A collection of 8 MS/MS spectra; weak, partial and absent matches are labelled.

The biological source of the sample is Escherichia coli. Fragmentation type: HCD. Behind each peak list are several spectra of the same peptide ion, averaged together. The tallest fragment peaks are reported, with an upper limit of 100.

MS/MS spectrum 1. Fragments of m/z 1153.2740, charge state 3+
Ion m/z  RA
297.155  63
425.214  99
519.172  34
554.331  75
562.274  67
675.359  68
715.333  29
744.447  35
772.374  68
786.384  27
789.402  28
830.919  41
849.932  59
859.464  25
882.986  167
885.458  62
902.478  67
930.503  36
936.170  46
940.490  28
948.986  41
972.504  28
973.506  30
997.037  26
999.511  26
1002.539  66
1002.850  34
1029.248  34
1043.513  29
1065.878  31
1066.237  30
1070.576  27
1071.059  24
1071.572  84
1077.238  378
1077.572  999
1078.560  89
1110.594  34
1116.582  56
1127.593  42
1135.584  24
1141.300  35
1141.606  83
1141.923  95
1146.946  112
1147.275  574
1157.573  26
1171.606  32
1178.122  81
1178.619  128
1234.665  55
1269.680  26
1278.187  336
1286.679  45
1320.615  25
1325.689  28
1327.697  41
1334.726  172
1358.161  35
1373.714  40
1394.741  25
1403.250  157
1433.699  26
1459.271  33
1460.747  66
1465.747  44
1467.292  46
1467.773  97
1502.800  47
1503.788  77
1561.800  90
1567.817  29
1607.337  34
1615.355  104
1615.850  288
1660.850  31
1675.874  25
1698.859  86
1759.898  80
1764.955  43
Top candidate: QVPQ(+0.98)AQHISLTNFLDSGLYTSLTERLVAAQR (0.55) or QVPQAQ(+0.98)HISLTNFLDSGLYTSLTERLVAAQR (0.15) or Q(+0.98)VPQAQHISLTNFLDSGLYTSLTERLVAAQR (0.15) or another sequence or form (0.15)
Species: Escherichia coli
Identified fragments (best match):
m/z 772.374: b7-18
m/z 882.986: y16^2
m/z 885.458: b8-18
m/z 940.490: y17^2
m/z 997.037: y18^2
m/z 1070.576: y19^2
m/z 1077.572: y29^3
m/z 1110.594: y30^3
m/z 1127.593: y20^2
m/z 1147.275: precursor-18^3
m/z 1178.122: y21^2
m/z 1178.619: y21^2 isotope
m/z 1234.665: y22^2
m/z 1278.187: y23^2
m/z 1334.726: y24^2
m/z 1394.741: y25-17^2
m/z 1403.250: y25^2
m/z 1465.747: b13
m/z 1467.292: y26^2
m/z 1467.773: y26^2 isotope
m/z 1502.800: y27^2
m/z 1561.800: b14-17
m/z 1607.337: y29-17^2
m/z 1615.850: y29^2
m/z 1764.955: y16

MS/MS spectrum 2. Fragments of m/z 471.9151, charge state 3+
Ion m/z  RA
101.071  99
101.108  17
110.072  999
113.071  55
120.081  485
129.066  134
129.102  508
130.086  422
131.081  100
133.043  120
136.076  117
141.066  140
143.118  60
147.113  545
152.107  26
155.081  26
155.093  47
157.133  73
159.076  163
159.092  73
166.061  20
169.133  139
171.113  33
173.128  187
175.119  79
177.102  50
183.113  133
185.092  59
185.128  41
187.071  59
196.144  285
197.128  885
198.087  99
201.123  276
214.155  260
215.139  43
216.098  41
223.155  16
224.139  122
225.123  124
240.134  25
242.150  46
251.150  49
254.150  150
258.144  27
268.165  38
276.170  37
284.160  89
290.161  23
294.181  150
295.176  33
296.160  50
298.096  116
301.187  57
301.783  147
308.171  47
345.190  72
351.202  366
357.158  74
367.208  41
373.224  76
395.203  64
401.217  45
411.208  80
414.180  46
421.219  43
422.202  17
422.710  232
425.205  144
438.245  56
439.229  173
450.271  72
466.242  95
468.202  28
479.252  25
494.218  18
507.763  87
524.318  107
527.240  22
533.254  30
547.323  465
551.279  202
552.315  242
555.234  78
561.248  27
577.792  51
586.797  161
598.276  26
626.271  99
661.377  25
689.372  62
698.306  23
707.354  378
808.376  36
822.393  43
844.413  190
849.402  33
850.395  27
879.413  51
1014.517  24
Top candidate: QLASGLHC(+57.02)PVGFK (0.99)
PTMs: carbamidomethylation on C8; Chemical formula: C63H100N18O17S; Stretches of unproven order: Q1-L2
Identified fragments:
m/z 101.071: a1
m/z 101.108: imm. K
m/z 110.072: imm. H
m/z 120.081: imm. F
m/z 129.102: y1-18
m/z 130.086: y1-17
m/z 131.081: internal-AS-28
m/z 133.043: imm. C(cam)
m/z 141.066: internal-AS-18
m/z 143.118: internal-GL-28
m/z 147.113: y1
m/z 157.133: internal-LA-28
m/z 159.076: internal-AS
m/z 169.133: internal-PV-28
m/z 171.113: internal-GL
m/z 185.128: internal-LA
m/z 197.128: internal-PV
m/z 198.087: internal-ASG-18
m/z 214.155: a2
m/z 216.098: internal-ASG
m/z 223.155: internal-LH-28
m/z 224.139: b2-18
m/z 225.123: b2-17
m/z 240.134: internal-SGL-18
m/z 242.150: b2
m/z 251.150: internal-LH
m/z 254.150: internal-PVG
m/z 258.144: internal-SGL
m/z 276.170: y2-18
m/z 294.181: y2
m/z 295.176: b3-18
m/z 296.160: b3-17
m/z 298.096: internal-HC(+57.02)
m/z 308.171: internal-GLH
m/z 345.190: b7-18^2
m/z 351.202: y3
m/z 357.158: internal-C(+57.02)PV
m/z 395.203: internal-SGLH
m/z 401.217: internal-PVGF
m/z 414.180: internal-C(+57.02)PVG
m/z 422.710: y7^2
m/z 425.205: b8-18^2
m/z 439.229: b5-18
m/z 450.271: y4
m/z 466.242: precursor-17^3
m/z 468.202: internal-GLHC(+57.02)
m/z 479.252: y8^2
m/z 494.218: internal-HC(+57.02)PV
m/z 507.763: y9^2
m/z 547.323: y5
m/z 551.279: y10^2
m/z 552.315: b6-18
m/z 577.792: y11-18^2
m/z 586.797: y11^2
m/z 689.372: b7-18
m/z 707.354: y6
m/z 844.413: y7
m/z 849.402: b8-18
m/z 850.395: b8-17
m/z 1014.517: y9

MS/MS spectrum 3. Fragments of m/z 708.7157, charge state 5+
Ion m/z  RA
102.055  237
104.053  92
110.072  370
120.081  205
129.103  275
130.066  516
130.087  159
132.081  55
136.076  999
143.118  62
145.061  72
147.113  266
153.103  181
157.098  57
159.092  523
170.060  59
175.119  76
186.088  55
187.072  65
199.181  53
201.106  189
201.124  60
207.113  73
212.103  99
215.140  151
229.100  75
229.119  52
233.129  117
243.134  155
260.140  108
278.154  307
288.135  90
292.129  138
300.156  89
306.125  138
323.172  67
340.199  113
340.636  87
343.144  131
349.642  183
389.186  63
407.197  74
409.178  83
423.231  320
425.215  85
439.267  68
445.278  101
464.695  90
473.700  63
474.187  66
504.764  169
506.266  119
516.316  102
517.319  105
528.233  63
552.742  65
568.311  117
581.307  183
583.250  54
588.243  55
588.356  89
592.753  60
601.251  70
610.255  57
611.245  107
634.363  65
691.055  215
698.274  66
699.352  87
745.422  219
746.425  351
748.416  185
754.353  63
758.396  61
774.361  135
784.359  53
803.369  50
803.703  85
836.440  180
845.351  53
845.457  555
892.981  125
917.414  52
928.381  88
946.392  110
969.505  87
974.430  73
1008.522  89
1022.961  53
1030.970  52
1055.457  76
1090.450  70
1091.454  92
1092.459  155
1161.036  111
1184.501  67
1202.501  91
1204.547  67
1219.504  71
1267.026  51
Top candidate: PMNMHSFTWSPYLNHEWDEEYPNKVEMK (0.99)
PTMs: none; Chemical formula: C160H223N39O47S3; Species: Escherichia coli; Stretches of unproven order: P1-M2, P11-Y12, H15-E16, W17-E20, P22-N23
Identified fragments:
m/z 102.055: imm. E
m/z 104.053: imm. M
m/z 110.072: imm. H
m/z 120.081: imm. F
m/z 129.103: y1-18
m/z 130.087: y1-17
m/z 136.076: imm. Y
m/z 147.113: y1
m/z 159.092: imm. W
m/z 201.106: a2
m/z 201.124: internal-VE-28
m/z 212.103: internal-PN
m/z 229.100: b2
m/z 229.119: internal-VE
m/z 260.140: y2-18
m/z 278.154: y2
m/z 288.135: internal-TW
m/z 306.125: b5^2
m/z 340.199: internal-PNK
m/z 340.636: b6-18^2
m/z 343.144: b3
m/z 349.642: b6^2
m/z 389.186: y3-18
m/z 407.197: y3
m/z 423.231: y7^2
m/z 439.267: internal-PNKV
m/z 464.695: b8-18^2
m/z 473.700: b8^2
m/z 474.187: b4
m/z 504.764: y8^2
m/z 506.266: y4
m/z 568.311: internal-PNKVE
m/z 583.250: a5
m/z 601.251: b10-18^2
m/z 610.255: b10^2
m/z 611.245: b5
m/z 634.363: y5
m/z 698.274: b6
m/z 699.352: internal-PNKVEM
m/z 754.353: internal-PYLNHE
m/z 774.361: y18^3
m/z 784.359: y12^2
m/z 803.369: y19^3
m/z 803.703: y19^3 isotope
m/z 845.351: b7
m/z 845.457: y7
m/z 917.414: y14^2
m/z 928.381: b8-18
m/z 946.392: b8
m/z 974.430: y15^2
m/z 1008.522: y8
m/z 1030.970: y16^2
m/z 1161.036: y18^2
m/z 1204.547: y19^2
m/z 1219.504: b10

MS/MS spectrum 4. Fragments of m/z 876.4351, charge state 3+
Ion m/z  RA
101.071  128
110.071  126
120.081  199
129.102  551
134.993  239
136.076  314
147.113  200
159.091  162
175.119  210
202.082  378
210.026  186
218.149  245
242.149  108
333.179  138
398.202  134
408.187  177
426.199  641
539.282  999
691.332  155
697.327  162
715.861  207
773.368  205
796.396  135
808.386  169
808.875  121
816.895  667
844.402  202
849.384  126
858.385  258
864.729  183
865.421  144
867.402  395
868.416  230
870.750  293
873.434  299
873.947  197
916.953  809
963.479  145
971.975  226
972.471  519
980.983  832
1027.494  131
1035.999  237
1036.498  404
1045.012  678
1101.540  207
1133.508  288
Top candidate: Q(-17.03)ISNLQQSISDAEQRGEN(+0.98)ALKDAK (0.99)
PTMs: cyclisation to pyroglutamate on Q1 and deamidation on N18; Chemical formula: C108H179N33O43; Stretches of unproven order: Q1-N4, A12-A19, L20-K21
Identified fragments:
m/z 101.071: imm. Q
m/z 129.102: y1-18
m/z 147.113: y1
m/z 202.082: internal-SN
m/z 218.149: y2
m/z 242.149: internal-LQ
m/z 333.179: y3
m/z 398.202: a4
m/z 408.187: b4-18
m/z 426.199: b4
m/z 539.282: b5
m/z 715.861: y13^2
m/z 773.368: y14^2
m/z 808.386: y15-17^2
m/z 808.875: y15-17^2 isotope
m/z 816.895: y15^2
m/z 865.421: b8-17
m/z 870.750: precursor-17^3
m/z 873.434: y16^2
m/z 873.947: y16^2 isotope
m/z 916.953: y17^2
m/z 971.975: y18-18^2
m/z 972.471: y18-17^2
m/z 980.983: y18^2
m/z 1027.494: b19^2
m/z 1035.999: y19-18^2
m/z 1036.498: y19-17^2
m/z 1045.012: y19^2
m/z 1101.540: y20^2

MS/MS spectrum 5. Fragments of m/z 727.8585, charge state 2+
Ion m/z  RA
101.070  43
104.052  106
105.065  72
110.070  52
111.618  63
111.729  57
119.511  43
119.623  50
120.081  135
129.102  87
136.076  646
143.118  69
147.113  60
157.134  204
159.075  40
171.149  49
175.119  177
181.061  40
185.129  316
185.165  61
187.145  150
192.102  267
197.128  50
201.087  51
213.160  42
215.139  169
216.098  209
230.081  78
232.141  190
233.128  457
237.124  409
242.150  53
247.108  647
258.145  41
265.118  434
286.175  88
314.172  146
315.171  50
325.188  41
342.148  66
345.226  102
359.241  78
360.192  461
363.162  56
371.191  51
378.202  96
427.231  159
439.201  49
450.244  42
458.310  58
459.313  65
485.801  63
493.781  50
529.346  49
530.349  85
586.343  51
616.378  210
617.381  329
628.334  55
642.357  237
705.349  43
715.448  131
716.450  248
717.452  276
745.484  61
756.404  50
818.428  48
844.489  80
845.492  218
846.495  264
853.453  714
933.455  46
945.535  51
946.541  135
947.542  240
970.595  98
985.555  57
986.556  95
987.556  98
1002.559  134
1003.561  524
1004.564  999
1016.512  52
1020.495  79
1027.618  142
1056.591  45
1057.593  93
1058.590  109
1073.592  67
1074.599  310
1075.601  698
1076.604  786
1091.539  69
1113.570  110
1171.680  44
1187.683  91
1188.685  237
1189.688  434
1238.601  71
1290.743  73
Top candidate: Q(-17.03)VMPYPNPADIAR (0.90)
PTMs: cyclisation to pyroglutamate on Q1; Chemical formula: C65H99N17O19S; Species: Escherichia coli; Stretches of unproven order: Q1-M3, P8-D10, I11-A12
Identified fragments:
m/z 104.052: imm. M
m/z 136.076: imm. Y
m/z 175.119: y1
m/z 342.148: b3
m/z 359.241: y3
m/z 427.231: y8^2
m/z 439.201: b4
m/z 642.357: y6
m/z 756.404: y7
m/z 853.453: y8
m/z 1016.512: y9
m/z 1113.570: y10

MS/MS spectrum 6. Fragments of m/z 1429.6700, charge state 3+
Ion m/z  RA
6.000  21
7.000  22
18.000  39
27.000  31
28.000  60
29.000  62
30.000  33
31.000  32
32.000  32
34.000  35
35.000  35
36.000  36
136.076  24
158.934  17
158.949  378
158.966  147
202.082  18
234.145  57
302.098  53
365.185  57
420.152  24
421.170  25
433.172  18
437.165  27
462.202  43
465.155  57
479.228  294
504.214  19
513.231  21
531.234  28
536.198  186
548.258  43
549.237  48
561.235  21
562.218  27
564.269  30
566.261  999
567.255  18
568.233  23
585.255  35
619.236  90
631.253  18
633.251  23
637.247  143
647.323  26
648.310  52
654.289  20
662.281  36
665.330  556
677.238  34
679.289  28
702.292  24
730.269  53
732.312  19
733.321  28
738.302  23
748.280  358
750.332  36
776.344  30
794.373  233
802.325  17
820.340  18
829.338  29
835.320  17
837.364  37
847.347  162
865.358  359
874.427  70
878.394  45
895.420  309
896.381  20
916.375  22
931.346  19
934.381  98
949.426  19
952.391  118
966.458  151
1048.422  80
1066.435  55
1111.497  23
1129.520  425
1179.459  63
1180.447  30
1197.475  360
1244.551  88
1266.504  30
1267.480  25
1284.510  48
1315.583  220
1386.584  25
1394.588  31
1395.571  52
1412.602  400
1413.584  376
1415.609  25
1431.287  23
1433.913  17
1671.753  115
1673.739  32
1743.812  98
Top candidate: QN(+0.98)RLDSAIANLN(+0.98)N(+0.98)TTTNLSEAQSRIQDADYATEVSNMSK (0.20) or QN(+0.98)RLDSAIANLN(+0.98)NTTTN(+0.98)LSEAQSRIQDADYATEVSNMSK (0.15) or QN(+0.98)RLDSAIAN(+0.98)LNNTTTN(+0.98)LSEAQSRIQDADYATEVSNMSK (0.10) or QN(+0.98)RLDSAIAN(+0.98)LN(+0.98)NTTTNLSEAQSRIQDADYATEVSNMSK (0.10) or another sequence or form (0.45)
Identified fragments (best match):
m/z 136.076: imm. Y
m/z 202.082: internal-SN
m/z 234.145: y2
m/z 302.098: internal-DAD
m/z 365.185: y3
m/z 420.152: internal-SNMS
m/z 421.170: internal-ADYA
m/z 462.202: y4-17
m/z 465.155: internal-DADY
m/z 479.228: y4
m/z 549.237: y5-17
m/z 566.261: y5
m/z 567.255: y5 isotope
m/z 647.323: y6-18
m/z 665.330: y6
m/z 794.373: y7
m/z 878.394: y8-17
m/z 895.420: y8
m/z 949.426: y9-17
m/z 966.458: y9
m/z 1129.520: y10
m/z 1244.551: y11
m/z 1315.583: y12
m/z 1412.602: y13-18
m/z 1413.584: y13-17
m/z 1671.753: y15

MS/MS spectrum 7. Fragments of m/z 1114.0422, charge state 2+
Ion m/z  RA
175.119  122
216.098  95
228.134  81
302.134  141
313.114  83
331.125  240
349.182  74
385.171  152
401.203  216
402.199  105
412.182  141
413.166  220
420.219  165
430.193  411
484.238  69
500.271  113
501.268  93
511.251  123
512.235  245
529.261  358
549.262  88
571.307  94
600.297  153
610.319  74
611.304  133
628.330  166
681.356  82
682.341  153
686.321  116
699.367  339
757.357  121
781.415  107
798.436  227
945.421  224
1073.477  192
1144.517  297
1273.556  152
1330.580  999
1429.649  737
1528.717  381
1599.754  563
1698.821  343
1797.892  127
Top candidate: QSDVVVAVVGEAQGMAHEASSR (0.99)
PTMs: none; Chemical formula: C91H151N29O34S; Species: Escherichia coli; Stretches of unproven order: Q1-S2, G14-M15
Identified fragments:
m/z 175.119: y1
m/z 216.098: b2
m/z 302.134: internal-SDV
m/z 313.114: b3-18
m/z 331.125: b3
m/z 349.182: y3
m/z 401.203: internal-SDVV
m/z 402.199: a4
m/z 412.182: b4-18
m/z 413.166: b4-17
m/z 420.219: y4
m/z 430.193: b4
m/z 501.268: a5
m/z 511.251: b5-18
m/z 512.235: b5-17
m/z 529.261: b5
m/z 549.262: y5
m/z 610.319: b6-18
m/z 611.304: b6-17
m/z 628.330: b6
m/z 681.356: b7-18
m/z 682.341: b7-17
m/z 686.321: y6
m/z 699.367: b7
m/z 757.357: y7
m/z 781.415: b8-17
m/z 798.436: b8
m/z 945.421: y9
m/z 1073.477: y10
m/z 1144.517: y11
m/z 1273.556: y12
m/z 1330.580: y13
m/z 1429.649: y14
m/z 1528.717: y15
m/z 1599.754: y16
m/z 1698.821: y17
m/z 1797.892: y18

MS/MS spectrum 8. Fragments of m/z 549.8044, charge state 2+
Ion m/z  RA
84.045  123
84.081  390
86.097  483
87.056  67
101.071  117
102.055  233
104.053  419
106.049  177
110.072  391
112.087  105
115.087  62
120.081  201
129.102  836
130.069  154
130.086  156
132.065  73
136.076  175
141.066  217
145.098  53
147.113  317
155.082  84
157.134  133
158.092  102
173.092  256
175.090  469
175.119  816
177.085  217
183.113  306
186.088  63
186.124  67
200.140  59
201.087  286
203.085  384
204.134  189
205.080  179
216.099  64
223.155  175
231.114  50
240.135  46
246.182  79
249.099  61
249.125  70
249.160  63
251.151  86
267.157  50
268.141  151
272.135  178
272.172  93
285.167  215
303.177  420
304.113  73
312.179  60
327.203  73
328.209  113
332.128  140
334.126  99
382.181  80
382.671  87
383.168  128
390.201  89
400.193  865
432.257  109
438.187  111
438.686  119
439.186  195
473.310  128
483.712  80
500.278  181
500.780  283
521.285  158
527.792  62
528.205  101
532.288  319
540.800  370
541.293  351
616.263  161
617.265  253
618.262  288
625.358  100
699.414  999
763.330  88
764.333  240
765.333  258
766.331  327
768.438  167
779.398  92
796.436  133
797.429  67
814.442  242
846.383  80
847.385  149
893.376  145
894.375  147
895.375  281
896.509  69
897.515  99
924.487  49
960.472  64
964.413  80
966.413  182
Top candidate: QRN(+0.98)GPIGTVR (0.90)
PTMs: deamidation on N3; Chemical formula: C45H79N17O15; Species: Escherichia coli; Stretches of unproven order: Q1-R2, G4-I6, G7-V9
Identified fragments:
m/z 84.045: imm. Q-17
m/z 86.097: imm. L/I
m/z 101.071: a1
m/z 112.087: imm. R-17
m/z 158.092: y1-17
m/z 175.119: y1
m/z 267.157: b2-18
m/z 268.141: b2-17
m/z 285.167: b2
m/z 382.181: b3-18
m/z 383.168: b3-17
m/z 400.193: b3
m/z 432.257: y4
m/z 540.800: precursor-18^2
m/z 541.293: precursor-17^2
m/z 699.414: y7
m/z 796.436: y8-18
m/z 797.429: y8-18 isotope
m/z 814.442: y8
m/z 924.487: b9